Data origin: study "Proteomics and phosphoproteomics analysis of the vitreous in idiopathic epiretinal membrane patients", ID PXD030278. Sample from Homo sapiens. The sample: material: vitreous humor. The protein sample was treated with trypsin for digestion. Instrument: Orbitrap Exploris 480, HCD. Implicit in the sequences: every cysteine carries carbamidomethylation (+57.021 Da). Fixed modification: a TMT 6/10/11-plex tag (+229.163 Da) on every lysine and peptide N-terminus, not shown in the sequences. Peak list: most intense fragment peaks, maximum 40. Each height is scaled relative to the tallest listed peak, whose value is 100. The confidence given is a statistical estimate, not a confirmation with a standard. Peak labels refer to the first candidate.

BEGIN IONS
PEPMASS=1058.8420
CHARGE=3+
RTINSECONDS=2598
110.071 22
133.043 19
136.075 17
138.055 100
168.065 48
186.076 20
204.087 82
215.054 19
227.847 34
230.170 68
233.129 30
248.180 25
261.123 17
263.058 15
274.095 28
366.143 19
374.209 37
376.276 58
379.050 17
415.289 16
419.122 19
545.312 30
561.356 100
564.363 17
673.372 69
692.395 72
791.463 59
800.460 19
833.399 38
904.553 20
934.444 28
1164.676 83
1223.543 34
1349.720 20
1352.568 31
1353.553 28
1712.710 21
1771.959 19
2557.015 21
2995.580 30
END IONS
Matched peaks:
mz,ion
376.28,y1 +K
561.36,y3 +GQ
692.40,y4 +M
791.46,y5 +V
904.55,y6 +L
1164.68,y8 +PY
1349.72,y10 +NA
545.31,b3 +DSL
673.37,b4 +Q
833.40,b5 +C
934.44,b6 +T
1223.54,b8 +CE
1352.57,b9 +E
233.13,int. PY-CO
261.12,int. PY
374.21,int. PYL
419.12,int. CEE
133.04,imm(C(cam))
136.08,imm(Y)
230.17,tag ion
Candidate sequences:
1) DSLQCTCEEMNDINAPYLVMGQK - confident
PTMs: only the fixed ones | Formula: C127[13C]8H218N32[15N]2O45S4 | Calculated monoisotopic mass: 3173.4907 Da | Precursor mass error: +4.2 ppm | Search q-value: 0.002 | Taxon: Homo sapiens | Observed mass: 3173.504 Da